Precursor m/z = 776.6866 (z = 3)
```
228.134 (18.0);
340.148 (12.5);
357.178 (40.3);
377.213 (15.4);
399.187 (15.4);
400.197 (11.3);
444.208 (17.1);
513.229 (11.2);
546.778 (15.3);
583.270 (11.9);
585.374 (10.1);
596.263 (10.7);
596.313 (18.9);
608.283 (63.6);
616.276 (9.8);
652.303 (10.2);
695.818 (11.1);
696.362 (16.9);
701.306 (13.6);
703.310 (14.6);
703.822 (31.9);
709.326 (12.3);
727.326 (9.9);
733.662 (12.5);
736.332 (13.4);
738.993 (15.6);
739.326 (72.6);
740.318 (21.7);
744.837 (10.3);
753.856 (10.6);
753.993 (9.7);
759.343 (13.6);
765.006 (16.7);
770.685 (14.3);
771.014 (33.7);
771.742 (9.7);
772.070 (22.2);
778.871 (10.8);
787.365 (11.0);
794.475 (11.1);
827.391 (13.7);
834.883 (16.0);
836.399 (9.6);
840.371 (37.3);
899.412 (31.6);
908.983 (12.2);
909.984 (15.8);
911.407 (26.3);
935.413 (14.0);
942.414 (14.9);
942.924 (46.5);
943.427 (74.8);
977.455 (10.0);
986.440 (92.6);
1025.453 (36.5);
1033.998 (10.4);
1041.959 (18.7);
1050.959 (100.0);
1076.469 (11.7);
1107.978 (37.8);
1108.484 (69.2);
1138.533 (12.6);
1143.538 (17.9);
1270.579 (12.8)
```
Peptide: LNESSEYVHMLNATMC[Carbamidomethyl]ATTR [99%]
Chemical formula: C95H154N28O34S3 | Monoisotopic mass: 2327.0344 Da | Mass error: +1.5 ppm | Intensity explained: 69% | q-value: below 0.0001 | Observed mass: 2327.038 Da
Ions assigned:
```
228.134 (18.0) = b2;
340.148 (12.5) = b3-NH3;
357.178 (40.3) = b3;
377.213 (15.4) = y3;
399.187 (15.4) = ?;
400.197 (11.3) = internal-YVH;
444.208 (17.1) = b4;
513.229 (11.2) = y9 2+;
546.778 (15.3) = ?;
583.270 (11.9) = ?;
585.374 (10.1) = ?;
596.263 (10.7) = ?;
596.313 (18.9) = ?;
608.283 (63.6) = y5;
616.276 (9.8) = ?;
652.303 (10.2) = b11 2+;
695.818 (11.1) = ?;
696.362 (16.9) = ?;
701.306 (13.6) = ?;
703.310 (14.6) = ?;
703.822 (31.9) = y12 2+;
709.326 (12.3) = b12 2+;
727.326 (9.9) = ?;
733.662 (12.5) = ?;
736.332 (13.4) = b13-NH3 2+;
738.993 (15.6) = y19 3+;
739.326 (72.6) = y6;
740.318 (21.7) = ?;
744.837 (10.3) = b13 2+;
753.856 (10.6) = ?;
753.993 (9.7) = ?;
759.343 (13.6) = ?;
765.006 (16.7) = ?;
770.685 (14.3) = prec-H2O 3+;
771.014 (33.7) = prec-NH3 3+;
771.742 (9.7) = ?;
772.070 (22.2) = ?;
778.871 (10.8) = ?;
787.365 (11.0) = ?;
794.475 (11.1) = ?;
827.391 (13.7) = ?;
834.883 (16.0) = y14 2+;
836.399 (9.6) = ?;
840.371 (37.3) = y7;
899.412 (31.6) = y15 2+;
908.983 (12.2) = ?;
909.984 (15.8) = ?;
911.407 (26.3) = y8;
935.413 (14.0) = ?;
942.414 (14.9) = ?;
942.924 (46.5) = y16 2+;
943.427 (74.8) = y16 2+ isotope;
977.455 (10.0) = ?;
986.440 (92.6) = y17 2+;
1025.453 (36.5) = y9;
1033.998 (10.4) = ?;
1041.959 (18.7) = y18-H2O 2+;
1050.959 (100.0) = y18 2+;
1076.469 (11.7) = ?;
1107.978 (37.8) = y19 2+;
1108.484 (69.2) = y19 2+ isotope;
1138.533 (12.6) = y10;
1143.538 (17.9) = ?;
1270.579 (12.8) = ?
```

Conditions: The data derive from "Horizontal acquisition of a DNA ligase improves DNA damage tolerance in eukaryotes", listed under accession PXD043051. Species: Adineta vaga. The sample: material: whole animal soluble protein extract. Digestion of the proteins employed trypsin. Instrument of acquisition: timsTOF Pro.